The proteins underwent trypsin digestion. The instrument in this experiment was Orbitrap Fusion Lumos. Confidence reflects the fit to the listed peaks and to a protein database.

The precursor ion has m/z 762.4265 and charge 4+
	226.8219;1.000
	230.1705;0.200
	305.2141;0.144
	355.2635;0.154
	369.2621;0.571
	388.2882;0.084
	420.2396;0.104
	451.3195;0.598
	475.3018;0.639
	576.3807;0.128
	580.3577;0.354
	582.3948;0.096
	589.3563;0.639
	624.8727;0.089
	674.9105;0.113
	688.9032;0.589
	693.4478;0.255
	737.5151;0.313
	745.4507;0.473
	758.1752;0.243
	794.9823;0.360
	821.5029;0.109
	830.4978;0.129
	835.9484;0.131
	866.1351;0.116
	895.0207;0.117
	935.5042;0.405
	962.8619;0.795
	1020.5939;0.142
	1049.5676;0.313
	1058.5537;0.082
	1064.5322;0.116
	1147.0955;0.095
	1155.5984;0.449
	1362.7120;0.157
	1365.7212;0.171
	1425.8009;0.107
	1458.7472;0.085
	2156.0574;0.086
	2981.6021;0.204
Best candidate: [TMTpro]-K[TMTpro]PDLDAQLVAESIAQQLEK[TMTpro] and a calcium ion in place of two protons (+37.947 Da), position not fixed by the fragments
Est. probability: 90%
Species: Bdellovibrio bacteriovorus
Neutral mass: 3045.677 Da
Labelled peaks: y1 +K[TMTpro] 451.32, y2 +E 580.36, y3 +L 693.45, y4 +Q 821.50, y6 +AQ 1020.59, y10 1458.75, y12++ +LV 835.95, y14++ +AQ 935.50, y18++ 1155.60, b1 +[TMTpro]-K[TMTpro] 737.52, b1++ 369.26, b3++ +PD 475.30, b5++ +LD 589.36, b6++ +A 624.87, b7++ +Q 688.90, b8++ +L 745.45, b9++ +V 794.98, b10++ +A 830.50, b14++ 1049.57, y18-NH3++ 1147.10, precursor-NH3++++ 758.18, cleaved tag 305.21